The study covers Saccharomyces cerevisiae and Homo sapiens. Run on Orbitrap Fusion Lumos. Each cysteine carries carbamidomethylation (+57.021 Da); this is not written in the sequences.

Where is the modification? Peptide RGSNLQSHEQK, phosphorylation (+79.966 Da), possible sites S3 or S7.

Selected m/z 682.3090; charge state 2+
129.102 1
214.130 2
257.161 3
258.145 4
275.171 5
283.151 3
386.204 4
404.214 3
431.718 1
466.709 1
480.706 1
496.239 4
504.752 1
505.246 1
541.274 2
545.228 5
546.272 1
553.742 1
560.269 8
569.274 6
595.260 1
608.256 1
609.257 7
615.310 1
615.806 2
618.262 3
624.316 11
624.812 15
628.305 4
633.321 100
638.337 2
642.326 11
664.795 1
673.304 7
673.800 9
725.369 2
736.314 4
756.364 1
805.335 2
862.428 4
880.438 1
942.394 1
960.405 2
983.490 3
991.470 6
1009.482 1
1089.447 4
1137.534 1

The site is S3, and the peptide is written RGS[+79.9663]NLQSHEQK. Checked against y5+ at 628.305, b6+ at 736.314 and y8+ at 983.490: S3 fits, no fit for S7.

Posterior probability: 99%
Peaks accounted for:
ion	m/z
p-H3PO4++	633.321
p-NH3++	673.800
b10-H3PO4++	560.269
b10++	609.257
p-H2O++	673.304
b9-H3PO4+	991.470
b9++	545.228
y2+	275.171
b9+	1089.447
y2-NH3+	258.145
b6+	736.314
y5+	628.305
b9-H3PO4++	496.239
y3-H2O+	386.204
b8-H3PO4+	862.428
y8+	983.490
b3-H3PO4+	283.151
y3+	404.214
y2-H2O+	257.161
y4+	541.274
b8+	960.405
b6-H3PO4+	638.337
b2+	214.130
b7-H2O+	805.335
b7-H3PO4+	725.369
y10-H2O++	595.260
y6+	756.364
b8-H3PO4++	431.718
b8-H2O+	942.394
y1-H2O+	129.102
b5+	608.256
b8++	480.706